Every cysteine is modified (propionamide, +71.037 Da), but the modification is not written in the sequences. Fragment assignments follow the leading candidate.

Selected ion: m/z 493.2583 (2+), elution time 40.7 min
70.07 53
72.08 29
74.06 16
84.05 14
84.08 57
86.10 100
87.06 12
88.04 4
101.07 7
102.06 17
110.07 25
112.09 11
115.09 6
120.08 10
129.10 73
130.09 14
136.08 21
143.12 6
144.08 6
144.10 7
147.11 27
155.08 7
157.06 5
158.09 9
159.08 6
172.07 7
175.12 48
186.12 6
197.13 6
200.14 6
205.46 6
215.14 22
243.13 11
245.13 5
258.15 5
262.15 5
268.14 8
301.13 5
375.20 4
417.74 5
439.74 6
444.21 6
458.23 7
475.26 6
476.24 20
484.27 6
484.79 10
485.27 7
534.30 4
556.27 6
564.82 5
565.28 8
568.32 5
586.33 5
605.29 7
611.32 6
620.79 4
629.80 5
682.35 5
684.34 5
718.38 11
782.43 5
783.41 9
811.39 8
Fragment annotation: 175.12 [y1], 375.20 [y3], 476.24 [y4], 605.29 [y5], 718.38 [y6], 268.14 [b2], 611.32 [b5], 682.35 [b6], 811.39 [b7], 158.09 [y1-NH3], 458.23 [y4-H2O], 84.05 [a1], 74.06 [imm T], 86.10 [imm L/I], 101.07 [imm Q], 102.06 [imm E], 112.09 [imm R-NH3]
Sequences that fit: {"(pyro)-QRLETAER": 0.99}
Intensity explained: 35% | Organism: Homo sapiens

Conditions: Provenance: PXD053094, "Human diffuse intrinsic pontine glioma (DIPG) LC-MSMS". The sample originates from Homo sapiens. Experimental condition: material: anti-Flag immunoprecipitate from whole-cell lysate; extract: Flag affinity pull-down, SDS-PAGE gel bands. Proteins were subjected to digestion with trypsin. Instrument used: Q Exactive HF. Fragmentation used: HCD.